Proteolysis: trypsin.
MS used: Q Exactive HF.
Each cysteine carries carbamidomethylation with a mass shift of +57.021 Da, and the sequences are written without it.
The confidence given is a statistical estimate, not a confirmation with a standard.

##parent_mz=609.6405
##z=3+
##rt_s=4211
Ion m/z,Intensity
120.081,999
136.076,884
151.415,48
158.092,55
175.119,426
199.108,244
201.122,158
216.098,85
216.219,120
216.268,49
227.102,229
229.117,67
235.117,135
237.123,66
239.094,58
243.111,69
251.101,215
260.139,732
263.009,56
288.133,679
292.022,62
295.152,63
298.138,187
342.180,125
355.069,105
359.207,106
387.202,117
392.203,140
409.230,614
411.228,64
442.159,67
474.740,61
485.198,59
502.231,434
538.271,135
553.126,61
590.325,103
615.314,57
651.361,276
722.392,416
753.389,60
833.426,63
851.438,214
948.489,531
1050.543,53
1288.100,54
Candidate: (+26)-NFVDLYTPEALEPHR
P(correct): 0.90
Calculated monoisotopic mass: 1825.8999 Da
Precursor mass error: -0.1 ppm
Backbone bonds with an ion: 11 of 14
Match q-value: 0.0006
Species: Planoprotostelium fungivorum
Residues the ladder does not order: N1-F2, Y6-T7, P13-H14
Ions assigned: F immonium at 120.08, Y immonium at 136.08, y(1)-NH3 at 158.09, y(1) at 175.12, TP internal at 199.11, DL-CO internal at 201.12, PE internal at 227.10, DL internal at 229.12, PH internal at 235.12, a(2) at 260.14, b(2) at 288.13, y(2)-NH3 at 295.15, PEA internal at 298.14, a(3) at 359.21, b(3) at 387.20, y(3)-NH3 at 392.20, y(3) at 409.23, b(4)-NH3 at 485.20, b(4) at 502.23, y(4) at 538.27, b(5) at 615.31, y(5) at 651.36, y(6) at 722.39, y(7)-H2O at 833.43, y(7) at 851.44, y(8) at 948.49